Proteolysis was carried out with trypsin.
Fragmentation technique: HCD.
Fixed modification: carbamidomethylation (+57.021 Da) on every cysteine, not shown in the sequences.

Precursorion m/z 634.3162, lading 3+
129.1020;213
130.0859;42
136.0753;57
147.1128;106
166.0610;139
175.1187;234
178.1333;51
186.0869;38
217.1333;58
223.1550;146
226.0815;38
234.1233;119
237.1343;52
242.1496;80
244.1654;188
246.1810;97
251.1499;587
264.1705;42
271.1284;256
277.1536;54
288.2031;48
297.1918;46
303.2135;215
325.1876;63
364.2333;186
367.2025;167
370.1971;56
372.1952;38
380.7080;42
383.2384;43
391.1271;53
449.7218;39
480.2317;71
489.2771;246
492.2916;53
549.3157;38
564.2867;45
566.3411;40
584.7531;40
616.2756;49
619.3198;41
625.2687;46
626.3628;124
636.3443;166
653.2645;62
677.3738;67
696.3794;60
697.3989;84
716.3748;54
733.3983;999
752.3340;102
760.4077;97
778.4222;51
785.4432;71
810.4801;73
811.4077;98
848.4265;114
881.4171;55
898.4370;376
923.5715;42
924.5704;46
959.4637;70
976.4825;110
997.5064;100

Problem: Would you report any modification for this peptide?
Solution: Yes. Modification list: oxidation on M8.

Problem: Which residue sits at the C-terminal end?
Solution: It is arginine (R).

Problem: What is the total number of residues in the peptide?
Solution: It contains 16 residues.

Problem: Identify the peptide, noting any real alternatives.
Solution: LHLQGQTM[Oxidation]QDPFGEKR
Conf.: near certain, 99%

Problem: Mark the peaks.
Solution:
mz,ion
175.1187,y1
303.2135,y2
489.2771,y4
636.3443,y5
733.3983,y6
367.2025,y6++
848.4265,y7
976.4825,y8
251.1499,b2
364.2333,b3
492.2916,b4
549.3157,b5
677.3738,b6
778.4222,b7
619.3198,y5-NH3
716.3748,y6-NH3
959.4637,y8-NH3
480.2317,y8-NH3++
760.4077,b7-H2O
380.7080,b7-H2O++
223.1550,a2
186.0869,int QG
242.1496,int LQ
391.1271,int M[Oxidation]QD

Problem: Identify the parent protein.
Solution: Ubiquitin-conjugating enzyme E2 Z (UBE2Z, Q9H832), residues 290 to 305.

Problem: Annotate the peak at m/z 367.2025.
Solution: That peak, m/z 367.2025, is y6++: the last 6 residues (PFGEKR), charge 2+.